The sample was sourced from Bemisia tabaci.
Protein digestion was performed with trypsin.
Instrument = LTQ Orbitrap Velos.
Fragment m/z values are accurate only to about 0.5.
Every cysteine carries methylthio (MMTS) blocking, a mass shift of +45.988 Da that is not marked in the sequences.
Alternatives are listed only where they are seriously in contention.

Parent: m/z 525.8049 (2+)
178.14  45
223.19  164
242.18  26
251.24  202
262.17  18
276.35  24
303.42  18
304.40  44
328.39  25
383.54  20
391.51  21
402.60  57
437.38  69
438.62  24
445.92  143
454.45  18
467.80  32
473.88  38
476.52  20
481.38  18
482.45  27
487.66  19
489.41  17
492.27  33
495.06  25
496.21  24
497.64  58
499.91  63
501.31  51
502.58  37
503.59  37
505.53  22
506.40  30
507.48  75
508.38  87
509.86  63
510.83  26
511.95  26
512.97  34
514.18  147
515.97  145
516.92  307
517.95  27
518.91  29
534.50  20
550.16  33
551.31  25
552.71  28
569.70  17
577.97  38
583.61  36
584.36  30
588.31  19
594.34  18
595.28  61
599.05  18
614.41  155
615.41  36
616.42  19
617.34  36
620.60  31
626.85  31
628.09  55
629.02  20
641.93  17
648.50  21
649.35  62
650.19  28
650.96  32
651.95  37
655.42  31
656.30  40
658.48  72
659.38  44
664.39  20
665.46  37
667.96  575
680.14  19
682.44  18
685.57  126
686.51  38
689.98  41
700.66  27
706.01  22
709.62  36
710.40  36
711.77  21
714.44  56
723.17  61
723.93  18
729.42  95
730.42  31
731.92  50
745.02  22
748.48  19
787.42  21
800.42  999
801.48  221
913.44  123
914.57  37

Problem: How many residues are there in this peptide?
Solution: 9 residues.

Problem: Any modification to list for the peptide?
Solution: No.

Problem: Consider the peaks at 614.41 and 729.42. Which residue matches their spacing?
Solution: Difference 115.01, in line with aspartate (D) (residue mass 115.03).

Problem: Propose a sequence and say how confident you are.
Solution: HIADLVVQR (confidence 99%)

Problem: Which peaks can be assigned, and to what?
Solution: 800.42: y7; 516.92: prec-H2O++; 801.48: y7 isotope; 251.24: b2; 223.19: a2; 614.41: y5; 913.44: y8; 729.42: y6; 649.35: b6; 501.31: y4; 914.57: y8 isotope; 615.41: y5 isotope; 650.19: b6 isotope